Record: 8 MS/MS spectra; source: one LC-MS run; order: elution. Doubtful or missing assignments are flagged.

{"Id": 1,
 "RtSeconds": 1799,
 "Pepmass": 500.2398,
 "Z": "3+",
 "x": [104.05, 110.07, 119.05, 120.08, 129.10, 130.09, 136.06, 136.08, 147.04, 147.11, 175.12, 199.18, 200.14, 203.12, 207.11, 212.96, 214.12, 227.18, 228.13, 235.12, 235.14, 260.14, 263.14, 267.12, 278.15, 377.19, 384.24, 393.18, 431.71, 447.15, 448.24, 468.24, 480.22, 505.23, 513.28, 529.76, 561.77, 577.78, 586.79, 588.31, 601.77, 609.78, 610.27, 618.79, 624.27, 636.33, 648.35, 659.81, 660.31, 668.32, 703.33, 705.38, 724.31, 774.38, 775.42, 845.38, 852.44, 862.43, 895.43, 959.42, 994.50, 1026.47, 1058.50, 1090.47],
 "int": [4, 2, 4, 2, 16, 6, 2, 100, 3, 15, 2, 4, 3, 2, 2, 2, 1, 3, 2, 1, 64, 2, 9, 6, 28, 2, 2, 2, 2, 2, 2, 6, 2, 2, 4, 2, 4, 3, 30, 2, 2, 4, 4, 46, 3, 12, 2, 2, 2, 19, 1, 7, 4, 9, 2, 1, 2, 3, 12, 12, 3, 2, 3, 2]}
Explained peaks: 147.11 = y1+, 278.15 = y2+, 393.18 = y3+, 724.31 = y6+, 505.23 = y8++, 561.77 = y9++, 618.79 = y10++, 668.32 = y11++, 263.14 = b2+, 377.19 = b3+, 775.42 = b6+, 129.10 = y1-H2O+, 130.09 = y1-NH3+, 260.14 = y2-H2O+, 586.79 = y10-CH4SO++, 609.78 = y10-H2O++, 610.27 = y10-NH3++, 636.33 = y11-CH4SO++, 659.81 = y11-NH3++, 235.14 = a2+, 200.14 = internal-NL-CO, 214.12 = internal-VN, 228.13 = internal-NL, 384.24 = internal-NLR, 447.15 = internal-PSM[+15.9949]D, 513.28 = internal-NLRE, 104.05 = imm M, 136.08 = imm Y, 660.31 = y11-NH3++ 13C
Hits:
* YVNLREPSM[+15.9949]DMK [secure]
Calculated monoisotopic mass: 1497.6956 Da
Bond coverage: 8 of 11
Measured neutral mass: 1497.698 Da

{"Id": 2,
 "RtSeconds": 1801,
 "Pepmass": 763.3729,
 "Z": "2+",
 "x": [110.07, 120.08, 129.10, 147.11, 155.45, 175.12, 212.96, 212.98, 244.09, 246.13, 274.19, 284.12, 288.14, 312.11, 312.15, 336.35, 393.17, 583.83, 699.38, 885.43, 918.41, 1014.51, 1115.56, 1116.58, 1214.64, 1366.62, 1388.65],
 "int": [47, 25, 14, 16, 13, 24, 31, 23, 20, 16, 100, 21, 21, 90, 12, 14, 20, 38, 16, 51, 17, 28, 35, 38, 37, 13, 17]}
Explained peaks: 175.12 = y1+, 274.19 = y2+, 1214.64 = y12+, 312.11 = b2+, 393.17 = b3-H2O+, 284.12 = a2+, 244.09 = internal-GGE, 110.07 = imm H
Hits:
* HC[+71.0371]VTGGEALTPDVR [probable]
Calculated monoisotopic mass: 1524.7355 Da
Bond coverage: 3 of 13
Measured neutral mass: 1524.731 Da

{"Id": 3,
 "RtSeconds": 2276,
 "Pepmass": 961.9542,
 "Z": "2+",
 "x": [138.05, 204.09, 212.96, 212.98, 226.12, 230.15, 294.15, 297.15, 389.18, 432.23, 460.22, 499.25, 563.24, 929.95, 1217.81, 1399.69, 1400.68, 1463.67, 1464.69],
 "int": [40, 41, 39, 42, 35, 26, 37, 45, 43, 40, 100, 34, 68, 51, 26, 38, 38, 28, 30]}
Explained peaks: 294.15 = y2+, 563.24 = y5+, 1463.67 = y14+, 389.18 = b3+, 460.22 = b4+, 230.15 = y2-CH4SO+, 499.25 = y5-CH4SO+, 929.95 = parent-CH4SO++, 297.15 = internal-PQA
Hits:
* YPQAPVVM[+15.9949]GNTSVGPDM[+15.9949]K [uncertain]
Measured neutral mass: 1921.894 Da

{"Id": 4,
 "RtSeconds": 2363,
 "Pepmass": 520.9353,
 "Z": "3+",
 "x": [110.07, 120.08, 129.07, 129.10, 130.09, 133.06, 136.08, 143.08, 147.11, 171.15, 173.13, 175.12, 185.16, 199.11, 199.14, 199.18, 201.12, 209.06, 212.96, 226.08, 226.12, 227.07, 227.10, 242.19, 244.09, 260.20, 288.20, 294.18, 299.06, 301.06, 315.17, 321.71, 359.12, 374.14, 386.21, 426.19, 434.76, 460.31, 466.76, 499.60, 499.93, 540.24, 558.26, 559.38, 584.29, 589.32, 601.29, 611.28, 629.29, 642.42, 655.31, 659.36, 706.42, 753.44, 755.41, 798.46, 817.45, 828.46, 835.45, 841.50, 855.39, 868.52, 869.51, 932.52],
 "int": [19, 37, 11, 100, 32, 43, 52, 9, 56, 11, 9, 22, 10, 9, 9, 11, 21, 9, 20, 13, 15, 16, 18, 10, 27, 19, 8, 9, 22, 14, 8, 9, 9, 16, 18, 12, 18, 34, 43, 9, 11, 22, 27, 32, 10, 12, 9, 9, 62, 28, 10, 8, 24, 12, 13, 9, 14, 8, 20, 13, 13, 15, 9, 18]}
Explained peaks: 147.11 = y1+, 260.20 = y2+, 460.31 = y4+, 559.38 = y5+, 706.42 = y6+, 835.45 = y7+, 932.52 = y8+, 466.76 = y8++, 659.36 = y12++, 244.09 = b2+, 359.12 = b3+, 558.26 = b5+, 629.29 = b6+, 855.39 = b8+, 129.10 = y1-H2O+, 130.09 = y1-NH3+, 242.19 = y2-H2O+, 642.42 = y6-CH4SO+, 817.45 = y7-H2O+, 868.52 = y8-CH4SO+, 434.76 = y8-CH4SO++, 226.08 = b2-H2O+, 227.07 = b2-NH3+, 540.24 = b5-H2O+, 611.28 = b6-H2O+, 601.29 = a6+, 499.60 = parent-CH4SO+++, 143.08 = internal-AA, 173.13 = internal-SL-CO, 199.11 = internal-PE-CO, 201.12 = internal-SL, 227.10 = internal-PE, 315.17 = internal-DKA, 374.14 = internal-PEM[+15.9949], 386.21 = internal-DKAA, 499.93 = parent-CH4SO+++ 13C
Hits:
* DQDKAAPEM[+15.9949]VSLLK [secure]
Calculated monoisotopic mass: 1559.7865 Da
Bond coverage: 10 of 13
Measured neutral mass: 1559.784 Da

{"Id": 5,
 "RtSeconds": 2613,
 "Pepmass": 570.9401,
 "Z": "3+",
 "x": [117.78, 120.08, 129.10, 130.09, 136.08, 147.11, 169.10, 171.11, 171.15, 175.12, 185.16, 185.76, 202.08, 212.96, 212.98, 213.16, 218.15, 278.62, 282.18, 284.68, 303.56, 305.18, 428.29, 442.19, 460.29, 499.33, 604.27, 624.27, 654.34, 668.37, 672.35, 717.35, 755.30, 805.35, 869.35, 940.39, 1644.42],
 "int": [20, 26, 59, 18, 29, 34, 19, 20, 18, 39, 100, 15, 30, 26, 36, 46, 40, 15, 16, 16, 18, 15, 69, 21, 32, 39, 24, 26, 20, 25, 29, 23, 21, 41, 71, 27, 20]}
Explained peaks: 147.11 = y1+, 624.27 = y5+, 755.30 = y6+, 869.35 = y8+, 940.39 = y9+, 171.11 = b2+, 672.35 = b7+, 129.10 = y1-H2O+, 130.09 = y1-NH3+, 805.35 = y8-CH4SO+, 442.19 = b5-H2O+, 654.34 = b7-H2O+
Hits:
* IGDSSIVVAGGMENM[+15.9949]SK [probable]
* IGDSSIVVAGGM[+15.9949]ENMSK [outside chance]
Same sequence; the site is what is uncertain.
Calculated monoisotopic mass: 1709.7964 Da
Bond coverage: 7 of 16
Measured neutral mass: 1709.798 Da

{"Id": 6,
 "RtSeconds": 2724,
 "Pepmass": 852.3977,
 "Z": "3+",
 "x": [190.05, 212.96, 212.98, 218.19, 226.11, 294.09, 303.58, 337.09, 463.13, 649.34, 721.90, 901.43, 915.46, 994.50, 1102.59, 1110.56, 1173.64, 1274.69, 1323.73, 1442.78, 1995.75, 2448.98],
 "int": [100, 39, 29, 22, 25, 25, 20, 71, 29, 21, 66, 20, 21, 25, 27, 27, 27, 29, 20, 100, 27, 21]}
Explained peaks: 1173.64 = y11+, 1274.69 = y12+, 1442.78 = y14+, 721.90 = y14++, 994.50 = y20++, 190.05 = b1+, 337.09 = b2+
Hits:
* [+42.0106]-M[+15.9949]M[+15.9949]C[+71.0371]GGTSATQPATAETQAIADKVK [probable]
Calculated monoisotopic mass: 2554.1713 Da
Bond coverage: 6 of 23
Measured neutral mass: 2554.171 Da

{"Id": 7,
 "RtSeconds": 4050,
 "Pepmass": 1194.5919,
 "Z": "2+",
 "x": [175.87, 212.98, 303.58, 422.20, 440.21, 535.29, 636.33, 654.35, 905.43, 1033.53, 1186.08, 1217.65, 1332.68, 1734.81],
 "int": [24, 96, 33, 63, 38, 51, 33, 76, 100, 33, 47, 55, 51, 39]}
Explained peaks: 905.43 = y8+, 1033.53 = y9+, 1217.65 = y11+, 1332.68 = y12+, 1734.81 = y15+, 440.21 = b4+, 654.35 = b6+, 422.20 = b4-H2O+, 535.29 = b5-H2O+, 636.33 = b6-H2O+, 1186.08 = parent-NH3++
Hits:
* [-17.0265]-QVQTLTC[+71.0371]EVDALKGTNESLER [probable]
Calculated monoisotopic mass: 2387.1639 Da
Bond coverage: 6 of 20
Measured neutral mass: 2387.169 Da

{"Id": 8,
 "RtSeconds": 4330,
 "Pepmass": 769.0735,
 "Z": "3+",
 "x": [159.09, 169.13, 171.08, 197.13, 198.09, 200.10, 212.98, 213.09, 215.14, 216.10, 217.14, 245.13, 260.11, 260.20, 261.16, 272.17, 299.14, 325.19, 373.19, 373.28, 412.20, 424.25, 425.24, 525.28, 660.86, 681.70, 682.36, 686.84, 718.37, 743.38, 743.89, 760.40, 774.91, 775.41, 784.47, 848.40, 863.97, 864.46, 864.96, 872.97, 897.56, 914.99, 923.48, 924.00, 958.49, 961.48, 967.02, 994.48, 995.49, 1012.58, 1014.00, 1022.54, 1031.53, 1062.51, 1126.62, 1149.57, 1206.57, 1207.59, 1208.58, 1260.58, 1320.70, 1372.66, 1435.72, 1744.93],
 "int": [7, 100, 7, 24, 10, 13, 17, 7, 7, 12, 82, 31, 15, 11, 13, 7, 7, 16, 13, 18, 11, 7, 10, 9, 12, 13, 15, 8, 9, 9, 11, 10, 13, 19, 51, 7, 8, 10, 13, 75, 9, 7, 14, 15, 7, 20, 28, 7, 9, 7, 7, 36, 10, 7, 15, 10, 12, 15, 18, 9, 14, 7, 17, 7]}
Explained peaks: 260.20 = y2+, 373.28 = y3+, 784.47 = y6+, 897.56 = y7+, 1012.58 = y8+, 1126.62 = y9+, 1320.70 = y11+, 660.86 = y11++, 1435.72 = y12+, 718.37 = y12++, 774.91 = y13++, 1744.93 = y15+, 872.97 = y15++, 967.02 = y17++, 245.13 = b2+, 373.19 = b3+, 863.97 = y15-H2O++, 864.46 = y15-NH3++, 914.99 = y16-NH3++, 958.49 = y17-NH3++, 1022.54 = y18-NH3++, 217.14 = a2+, 169.13 = internal-PV-CO, 197.13 = internal-PV, 198.09 = internal-QS-H2O, 216.10 = internal-QS, 260.11 = internal-MQ, 412.20 = internal-PWQ, 525.28 = internal-LPWQ, 159.09 = imm W, 775.41 = y13++ 13C, 864.96 = y15-NH3++ 13C
Hits:
* LMQSTPVIDGHNDLPWQLLK [secure]
Calculated monoisotopic mass: 2304.1936 Da
Bond coverage: 12 of 19
Measured neutral mass: 2304.199 Da

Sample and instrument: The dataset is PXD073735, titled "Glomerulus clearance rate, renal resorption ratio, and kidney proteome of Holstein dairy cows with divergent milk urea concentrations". The sample was obtained from Bos taurus. The sample: strain: German Holstein; material: kidney cortex and medulla; medium: total mixed ration, 15% crude protein. The digestion used trypsin. The instrument used was Q Exactive HF.